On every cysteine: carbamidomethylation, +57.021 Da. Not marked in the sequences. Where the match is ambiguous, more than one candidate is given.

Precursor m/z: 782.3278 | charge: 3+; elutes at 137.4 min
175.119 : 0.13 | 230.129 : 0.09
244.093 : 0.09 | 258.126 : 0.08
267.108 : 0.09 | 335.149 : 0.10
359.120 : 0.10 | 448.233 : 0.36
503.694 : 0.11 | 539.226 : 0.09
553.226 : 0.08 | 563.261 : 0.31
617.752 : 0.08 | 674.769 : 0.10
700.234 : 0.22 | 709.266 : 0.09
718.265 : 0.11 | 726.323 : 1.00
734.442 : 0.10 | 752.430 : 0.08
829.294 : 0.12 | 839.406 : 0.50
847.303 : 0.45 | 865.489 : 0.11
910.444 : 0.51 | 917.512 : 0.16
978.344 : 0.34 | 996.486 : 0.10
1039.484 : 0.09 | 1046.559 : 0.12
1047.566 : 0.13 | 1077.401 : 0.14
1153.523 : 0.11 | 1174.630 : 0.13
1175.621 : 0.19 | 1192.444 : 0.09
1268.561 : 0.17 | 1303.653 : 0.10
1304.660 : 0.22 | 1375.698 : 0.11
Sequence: EHSDCAFMVDNEAIYDICR
Estimated confidence: 0.99
PTMs: only the fixed ones; Precursor mass error: +2.4 ppm; Intensity explained: 68%; Backbone bonds with an ion: 14 of 18; Neutral mass: 2343.962 Da
Peak identities:
175.119 : 0.13 = y1 | 230.129 : 0.09 = n/a
244.093 : 0.09 = NE internal | 258.126 : 0.08 = n/a
267.108 : 0.09 = b2 | 335.149 : 0.10 = y2
359.120 : 0.10 = DNE internal | 448.233 : 0.36 = y3
503.694 : 0.11 = n/a | 539.226 : 0.09 = n/a
553.226 : 0.08 = n/a | 563.261 : 0.31 = y4
617.752 : 0.08 = n/a | 674.769 : 0.10 = n/a
700.234 : 0.22 = b6 | 709.266 : 0.09 = b12-H2O²⁺
718.265 : 0.11 = b12²⁺ | 726.323 : 1.00 = y5
734.442 : 0.10 = n/a | 752.430 : 0.08 = n/a
829.294 : 0.12 = b7-H2O | 839.406 : 0.50 = y6
847.303 : 0.45 = b7 | 865.489 : 0.11 = n/a
910.444 : 0.51 = y7 | 917.512 : 0.16 = n/a
978.344 : 0.34 = b8 | 996.486 : 0.10 = n/a
1039.484 : 0.09 = y8 | 1046.559 : 0.12 = n/a
1047.566 : 0.13 = n/a | 1077.401 : 0.14 = n/a
1153.523 : 0.11 = y9 | 1174.630 : 0.13 = n/a
1175.621 : 0.19 = n/a | 1192.444 : 0.09 = b10
1268.561 : 0.17 = y10 | 1303.653 : 0.10 = n/a
1304.660 : 0.22 = n/a | 1375.698 : 0.11 = n/a

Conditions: Sampled organism(s): Homo sapiens. Recorded for this sample: material: peripheral blood mononuclear cell nuclear extract; treatment: none (nuclear proteome); extract: nuclear extract, FASP digest; method: label-free, SAX fractionation; fraction: SAX pH 3. Dissociation method: HCD.